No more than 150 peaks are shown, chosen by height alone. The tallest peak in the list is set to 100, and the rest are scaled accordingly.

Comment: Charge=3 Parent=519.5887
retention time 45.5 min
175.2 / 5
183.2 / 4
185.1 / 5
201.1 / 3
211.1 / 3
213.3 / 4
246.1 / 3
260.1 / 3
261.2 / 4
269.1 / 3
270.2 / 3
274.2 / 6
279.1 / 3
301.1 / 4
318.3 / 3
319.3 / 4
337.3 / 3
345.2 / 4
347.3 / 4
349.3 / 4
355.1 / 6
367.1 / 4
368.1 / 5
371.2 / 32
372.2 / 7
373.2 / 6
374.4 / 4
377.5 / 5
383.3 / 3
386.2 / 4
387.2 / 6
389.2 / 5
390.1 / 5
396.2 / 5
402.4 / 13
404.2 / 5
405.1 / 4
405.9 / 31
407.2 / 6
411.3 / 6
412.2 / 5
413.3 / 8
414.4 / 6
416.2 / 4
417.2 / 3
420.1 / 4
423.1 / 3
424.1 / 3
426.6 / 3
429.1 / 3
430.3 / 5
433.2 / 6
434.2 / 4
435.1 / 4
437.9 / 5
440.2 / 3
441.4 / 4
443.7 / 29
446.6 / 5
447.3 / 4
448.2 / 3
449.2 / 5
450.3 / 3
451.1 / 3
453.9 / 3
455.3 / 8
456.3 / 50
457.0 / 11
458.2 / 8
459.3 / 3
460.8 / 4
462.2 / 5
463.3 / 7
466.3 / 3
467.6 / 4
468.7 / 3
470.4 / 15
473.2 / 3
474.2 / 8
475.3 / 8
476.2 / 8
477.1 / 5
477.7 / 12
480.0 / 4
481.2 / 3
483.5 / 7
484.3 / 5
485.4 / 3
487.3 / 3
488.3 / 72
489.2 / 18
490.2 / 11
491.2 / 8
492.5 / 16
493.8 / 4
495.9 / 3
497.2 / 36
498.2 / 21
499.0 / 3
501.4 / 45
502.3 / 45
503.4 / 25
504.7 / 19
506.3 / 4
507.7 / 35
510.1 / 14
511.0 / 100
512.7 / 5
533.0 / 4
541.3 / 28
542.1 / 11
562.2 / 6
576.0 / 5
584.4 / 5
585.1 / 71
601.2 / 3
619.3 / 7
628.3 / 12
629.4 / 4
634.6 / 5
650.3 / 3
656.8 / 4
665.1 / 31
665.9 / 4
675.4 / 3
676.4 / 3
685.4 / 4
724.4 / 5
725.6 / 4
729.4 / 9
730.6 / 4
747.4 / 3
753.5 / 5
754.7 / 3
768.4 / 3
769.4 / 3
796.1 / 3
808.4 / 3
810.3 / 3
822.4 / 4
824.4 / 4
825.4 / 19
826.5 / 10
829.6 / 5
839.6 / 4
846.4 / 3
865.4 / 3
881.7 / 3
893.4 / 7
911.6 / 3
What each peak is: y1 (175.2), y2 (274.2), y4 (502.3), y7++ (405.9), y8++ (456.3), y10++ (541.3), y11++ (585.1), y12++ (665.1), y12+++ (443.7), b3 (389.2), b4 (476.2), b3-H2O (371.2), b6-H2O (628.3), b7-H2O (729.4), b3-H2O M+1 (372.2), b6-H2O M+1 (629.4)
Likeliest peptide: EVC(+57.02)SGLTGHNEVVR
Reliability: 99%
Alternative assignments: -
Monoisotopic mass: 1555.7413 Da
Cleavages seen: 8 of 13
Source protein: Peptide methionine sulfoxide reductase MsrA (msrA, Q1CWQ0)
Taxon: Myxococcus xanthus
Observed mass: 1555.744 Da
Residues the ladder does not order: E1-V2, G5-L6, G8-N10, E11-V12

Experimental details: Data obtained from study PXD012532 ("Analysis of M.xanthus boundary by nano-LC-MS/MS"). The sample was taken from Myxococcus xanthus DK 1622. Sample details: strain: DK1622; material: colony cells from interaction zone; medium: CTT agar (1.5%); pairing: wild type with wild type (non-boundary); genotype: wild type. The protease here was trypsin. Acquisition details: instrument LTQ Orbitrap Velos, fragmentation CID. MS2 resolution: low (0.5 m/z tolerance).